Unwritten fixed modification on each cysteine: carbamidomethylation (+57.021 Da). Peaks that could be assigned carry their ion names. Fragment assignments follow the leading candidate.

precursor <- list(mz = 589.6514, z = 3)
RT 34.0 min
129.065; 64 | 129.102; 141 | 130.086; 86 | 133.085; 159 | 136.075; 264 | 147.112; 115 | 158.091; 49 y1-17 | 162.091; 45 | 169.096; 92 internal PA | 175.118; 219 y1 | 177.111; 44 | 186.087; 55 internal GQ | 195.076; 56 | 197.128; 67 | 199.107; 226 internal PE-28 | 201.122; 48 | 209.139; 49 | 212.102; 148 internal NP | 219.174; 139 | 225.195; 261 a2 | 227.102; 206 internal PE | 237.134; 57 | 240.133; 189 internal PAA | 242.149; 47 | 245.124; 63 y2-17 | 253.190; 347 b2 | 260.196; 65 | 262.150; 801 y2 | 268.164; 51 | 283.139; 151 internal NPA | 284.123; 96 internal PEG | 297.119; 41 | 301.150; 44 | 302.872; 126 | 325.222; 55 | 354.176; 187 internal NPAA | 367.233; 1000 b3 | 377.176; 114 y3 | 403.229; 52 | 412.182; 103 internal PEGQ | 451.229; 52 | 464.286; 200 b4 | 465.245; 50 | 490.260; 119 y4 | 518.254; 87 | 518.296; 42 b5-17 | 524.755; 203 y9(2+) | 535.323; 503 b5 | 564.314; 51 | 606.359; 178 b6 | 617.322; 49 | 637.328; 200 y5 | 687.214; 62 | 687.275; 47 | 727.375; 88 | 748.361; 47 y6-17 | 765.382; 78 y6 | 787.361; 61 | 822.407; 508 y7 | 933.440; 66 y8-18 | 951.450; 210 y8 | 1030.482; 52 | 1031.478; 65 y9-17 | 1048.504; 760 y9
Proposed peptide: (+26.02)-ILNPAAIPEGQFIDSR
Confidence: 90%
Mods: an acetaldehyde adduct on the N-terminus
Monoisotopic mass: 1765.9363 Da
Error: -2.2 ppm
Explained intensity: 76%
Observed mass: 1765.932 Da

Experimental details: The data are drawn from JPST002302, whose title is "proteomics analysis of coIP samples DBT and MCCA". The sample material stems from Mus musculus. Sample details: genotype: wild type; treatment: anti-MCCA antibody pull-down. Cleaved with trypsin. Fragment spectra were generated by HCD and measured on Q Exactive.